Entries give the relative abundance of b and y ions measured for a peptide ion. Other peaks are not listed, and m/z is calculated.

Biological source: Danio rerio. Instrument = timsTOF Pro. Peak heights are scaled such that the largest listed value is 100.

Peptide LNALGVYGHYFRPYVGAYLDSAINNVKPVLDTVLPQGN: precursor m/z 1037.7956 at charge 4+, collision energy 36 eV
228.134 11 b2+
299.171 19 b3+
318.141 8 y3+
415.194 100 y4+
528.278 65 y5+
568.345 9 b6+
627.346 5 y6+
640.864 22 y12++
690.398 17 y13++
728.394 4 y7+
826.423 9 b14++
843.421 9 y8+
875.957 17 b15++
940.018 15 y18++
956.505 12 y9+
1021.518 17 b18++
1214.608 29 b22++
1271.150 10 b23++
1280.721 4 y12+
1434.727 6 b26++

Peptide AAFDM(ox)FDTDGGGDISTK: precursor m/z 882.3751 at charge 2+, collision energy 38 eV
248.160 12 y2+
335.193 31 y3+
405.177 100 b4+
448.277 49 y4+
552.212 51 b5+
563.304 31 y5+
620.325 32 y6+
677.346 85 y7+
699.281 61 b6+
734.368 49 y8+
814.308 17 b7+
849.395 72 y9+
915.355 15 b8+
950.443 64 y10+
1030.382 59 b9+
1065.469 81 y11+
1087.404 60 b10+
1212.538 59 y12+
1359.573 33 y13+
1429.558 33 b14+
1474.600 31 y14+

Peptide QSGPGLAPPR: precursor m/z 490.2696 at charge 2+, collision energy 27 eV
216.098 24 b2+
272.172 21 y2+
273.119 18 b3+
369.224 100 y3+
440.262 82 y4+
540.278 15 b6+
553.346 47 y5+
610.367 34 y6+
611.315 19 b7+
707.420 76 y7+
708.367 11 b8+
764.441 92 y8+
851.473 6 y9+

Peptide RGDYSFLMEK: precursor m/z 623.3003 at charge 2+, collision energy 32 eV
329.157 40 b3+
407.196 70 y3+
520.280 16 y4+
579.252 100 b5+
726.321 21 b6+
754.380 68 y6+
839.405 100 b7+
917.444 33 y7+
970.445 38 b8+
1089.492 19 y9+
1099.488 67 b9+

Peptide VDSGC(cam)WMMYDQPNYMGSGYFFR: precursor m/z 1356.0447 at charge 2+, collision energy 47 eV
322.187 10 y2+
359.156 41 b4+
469.256 86 y3+
519.187 56 b5+
632.319 19 y4+
689.341 10 y5+
705.266 69 b6+
776.373 12 y6+
833.394 100 y7+
836.307 43 b7+
964.435 61 y8+
967.347 32 b8+
1127.498 23 y9+
1130.410 18 b9+
1245.437 55 b10+
1338.594 30 y11+
1373.496 30 b11+
1466.652 18 y12+
1581.679 10 y13+

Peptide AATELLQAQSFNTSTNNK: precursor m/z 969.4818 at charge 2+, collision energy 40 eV
373.172 44 b4+
375.199 54 y3+
476.246 54 y4+
486.256 57 b5+
563.278 13 y5+
599.340 100 b6+
664.326 25 y6+
727.398 75 b7+
778.369 23 y7+
798.436 41 b8+
925.437 42 y8+
926.494 25 b9+
1012.469 24 y9+
1013.526 38 b10+
1140.528 28 y10+
1160.595 30 b11+
1211.565 33 y11+
1452.708 82 y13+

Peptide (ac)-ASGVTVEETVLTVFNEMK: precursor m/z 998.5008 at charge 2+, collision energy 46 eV
114.055 15 b1+
258.108 62 b3+
278.153 21 y2+
357.177 96 b4+
407.196 8 y3+
458.225 86 b5+
521.239 12 y4+
557.293 17 b6+
668.307 100 y5+
686.336 18 b7+
767.376 50 y6+
815.378 29 b8+
868.423 86 y7+
916.426 3 b9+
981.507 5 y8+
1015.494 8 b10+
1080.576 23 y9+
1128.578 17 b11+
1181.623 8 y10+
1229.626 5 b12+
1310.666 2 y11+
1439.709 17 y12+
1538.777 7 y13+
1639.825 4 y14+

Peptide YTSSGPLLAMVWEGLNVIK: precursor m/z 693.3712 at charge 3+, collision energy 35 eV
260.197 14 y2+
265.118 39 b2+
359.265 32 y3+
473.308 100 y4+
496.204 46 b5+
529.306 74 y9++
586.392 27 y5+
593.257 53 b6+
643.414 64 y6+
706.341 16 b7+
772.456 30 y7+
819.425 32 b8+
890.462 58 b9+
958.536 68 y8+
1021.502 73 b10+
1057.604 30 y9+
1188.645 53 y10+

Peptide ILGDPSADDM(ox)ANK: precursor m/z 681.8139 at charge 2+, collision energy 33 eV
227.175 33 b2+
284.197 27 b3+
332.193 34 y3+
399.224 100 b4+
479.228 21 y4+
496.277 9 b5+
583.309 5 b6+
594.255 34 y5+
709.282 18 y6+
769.373 22 b8+
780.319 14 y7+
867.351 15 y8+
884.400 4 b9+
964.404 86 y9+
1079.431 5 y10+
1102.472 5 b11+
1136.452 30 y11+
1249.536 12 y12+

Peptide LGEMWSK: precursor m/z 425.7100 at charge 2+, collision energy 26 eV
234.145 7 y2+
300.155 22 b3+
420.224 46 y3+
551.265 35 y4+
680.307 29 y5+
704.307 25 b6+
737.329 100 y6+

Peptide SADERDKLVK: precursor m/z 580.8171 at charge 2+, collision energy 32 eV
246.181 49 y2+
274.103 40 b3+
359.265 100 y3+
403.146 23 b4+
487.360 71 y4+
559.247 33 b5+
602.387 33 y5+
674.274 89 b6+
758.488 25 y6+
802.369 90 b7+
887.531 55 y7+
915.453 62 b8+
1002.558 33 y8+
1014.521 39 b9+

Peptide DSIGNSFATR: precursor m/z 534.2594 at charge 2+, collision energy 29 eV
203.066 6 b2+
276.167 6 y2+
316.150 9 b3+
347.204 16 y3+
373.172 8 b4+
487.215 5 b5+
494.272 18 y4+
574.247 6 b6+
581.304 21 y5+
695.347 13 y6+
721.315 7 b7+
752.369 100 y7+
865.453 8 y8+